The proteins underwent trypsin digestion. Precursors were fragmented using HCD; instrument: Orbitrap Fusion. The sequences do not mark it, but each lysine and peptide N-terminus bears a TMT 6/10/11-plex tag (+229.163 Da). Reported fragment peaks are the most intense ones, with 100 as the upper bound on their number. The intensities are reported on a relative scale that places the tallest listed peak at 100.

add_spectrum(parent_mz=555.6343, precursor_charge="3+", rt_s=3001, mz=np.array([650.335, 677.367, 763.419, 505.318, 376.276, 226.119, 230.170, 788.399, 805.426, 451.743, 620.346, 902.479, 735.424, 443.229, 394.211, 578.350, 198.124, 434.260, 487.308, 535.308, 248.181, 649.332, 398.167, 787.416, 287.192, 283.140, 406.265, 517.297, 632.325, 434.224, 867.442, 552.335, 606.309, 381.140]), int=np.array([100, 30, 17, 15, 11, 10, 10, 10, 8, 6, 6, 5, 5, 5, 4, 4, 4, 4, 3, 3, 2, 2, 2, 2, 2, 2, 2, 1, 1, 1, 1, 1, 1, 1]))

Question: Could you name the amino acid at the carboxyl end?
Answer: That is lysine (K).

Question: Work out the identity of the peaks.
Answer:
198.124 → int PQ-28
226.119 → int PQ
230.170 → intact tag
283.140 → int PQG
287.192 → b1
376.276 → y1
394.211 → y5-18^2+
398.167 → int PQGD
406.265 → a2
434.260 → b2
443.229 → y6-17^2+
451.743 → y6^2+
487.308 → y2-18
505.318 → y2
517.297 → b3-18
535.308 → b3
620.346 → y3
632.325 → b4-18
650.335 → b4
677.367 → y4
735.424 → a5
763.419 → b5
787.416 → y5-18
788.399 → y5-17
805.426 → y5
902.479 → y6

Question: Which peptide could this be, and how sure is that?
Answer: GFTDIPQGDEK
Probability correct: 0.99